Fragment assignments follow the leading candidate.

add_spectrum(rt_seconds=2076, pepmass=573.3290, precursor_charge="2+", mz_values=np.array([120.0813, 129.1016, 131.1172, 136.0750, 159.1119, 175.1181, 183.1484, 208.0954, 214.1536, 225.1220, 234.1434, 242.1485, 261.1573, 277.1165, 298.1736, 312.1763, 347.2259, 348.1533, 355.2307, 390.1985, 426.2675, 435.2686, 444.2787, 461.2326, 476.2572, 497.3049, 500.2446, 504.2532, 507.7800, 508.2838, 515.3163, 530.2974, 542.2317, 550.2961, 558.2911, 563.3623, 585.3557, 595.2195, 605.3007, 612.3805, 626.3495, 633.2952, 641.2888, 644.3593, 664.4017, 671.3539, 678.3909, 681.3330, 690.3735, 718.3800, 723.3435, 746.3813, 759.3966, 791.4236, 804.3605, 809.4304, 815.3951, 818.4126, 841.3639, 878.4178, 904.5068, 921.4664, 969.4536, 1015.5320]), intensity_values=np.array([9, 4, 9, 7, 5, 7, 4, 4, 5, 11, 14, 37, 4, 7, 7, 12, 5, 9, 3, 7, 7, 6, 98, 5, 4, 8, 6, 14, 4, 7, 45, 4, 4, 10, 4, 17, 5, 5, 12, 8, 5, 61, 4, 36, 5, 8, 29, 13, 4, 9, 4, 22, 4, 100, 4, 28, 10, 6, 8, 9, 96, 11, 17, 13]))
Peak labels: [(234.1434, "y2"), (347.2259, "y3"), (444.2787, "y4"), (515.3163, "y5"), (644.3593, "y6"), (791.4236, "y7"), (904.5068, "y8"), (242.1485, "b2"), (355.2307, "b3"), (129.1016, "y1-H2O"), (426.2675, "y4-H2O"), (497.3049, "y5-H2O"), (626.3495, "y6-H2O"), (1015.5320, "y9-NH3"), (507.7800, "y9-H2O²⁺"), (225.1220, "b2-NH3"), (214.1536, "a2"), (261.1573, "internal-IF"), (277.1165, "internal-FE"), (298.1736, "internal-PLS"), (348.1533, "internal-FEA"), (390.1985, "internal-IFE"), (461.2326, "internal-IFEA"), (120.0813, "immonium F")]
Best hit: LQIFEAPLSK
Chance of being right: 99%
Molecular formula: C54H88N12O15 | Error: -5.0 ppm | Share of listed intensity explained: 57% | Backbone bonds with an ion: 7 of 9 | Observed mass: 1144.643 Da | Order not shown by the fragments: L1-Q2, S9-K10
Probable second peptide in the scan: ARFEELC(cam)MDLFRK/3 at m/z 572.28, with b4 504.2532, y4 563.3623, b5 633.2952, y5 678.3909, b6 746.3813, y6 809.4304, y7 969.4536

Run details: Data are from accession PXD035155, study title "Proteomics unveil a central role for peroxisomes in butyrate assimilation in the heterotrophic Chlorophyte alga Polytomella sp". Sample from Polytomella sp. SAG 198.80. Sample conditions: strain: SAG 198.80; material: cells; medium: HAP medium with acetate (1 gC/L); time: exponential growth phase. Digestion: trypsin. Instrument: Q Exactive HF.